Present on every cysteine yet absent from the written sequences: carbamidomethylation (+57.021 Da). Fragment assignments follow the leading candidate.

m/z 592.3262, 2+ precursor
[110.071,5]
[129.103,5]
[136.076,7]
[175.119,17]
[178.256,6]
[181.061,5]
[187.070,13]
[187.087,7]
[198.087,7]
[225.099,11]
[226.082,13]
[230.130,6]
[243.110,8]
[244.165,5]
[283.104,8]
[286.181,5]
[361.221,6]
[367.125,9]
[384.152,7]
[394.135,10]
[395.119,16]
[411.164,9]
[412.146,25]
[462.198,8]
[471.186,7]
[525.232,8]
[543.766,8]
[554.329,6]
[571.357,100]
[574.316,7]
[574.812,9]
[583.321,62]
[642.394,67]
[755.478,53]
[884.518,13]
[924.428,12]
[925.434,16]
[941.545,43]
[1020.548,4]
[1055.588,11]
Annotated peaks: 175.119 (y(1) +R) | 361.221 (y(3) +SV) | 571.357 (y(5) +PL) | 286.181 (y(5)^2) | 642.394 (y(6) +A) | 755.478 (y(7) +L) | 884.518 (y(8) +E) | 941.545 (y(9) +G) | 1055.588 (y(10) +N) | 243.110 (b(2) +QN) | 554.329 (y(5)-NH3) | 225.099 (b(2)-H2O) | 226.082 (b(2)-NH3) | 283.104 (b(3)-NH3) | 411.164 (b(4)-H2O) | 412.146 (b(4)-NH3) | 525.232 (b(5)-NH3) | 583.321 (p-H2O^2) | 187.070 (int. GE)
Candidate sequences:
* QNGELAPLSVR | 0.99
Mods: none
Chemical formula: C50H86N16O17
Calculated mass: 1182.6357 Da
Mass error: +1.8 ppm
Bonds covered: 8 of 10
Order not shown by the fragments: P7-L8, S9-V10

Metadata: Species of origin: Moorella thermoacetica ATCC 39073. Experimental condition: strain: ATCC 39073. Digestion enzyme: trypsin. Run on Orbitrap Fusion Lumos, fragmented with HCD.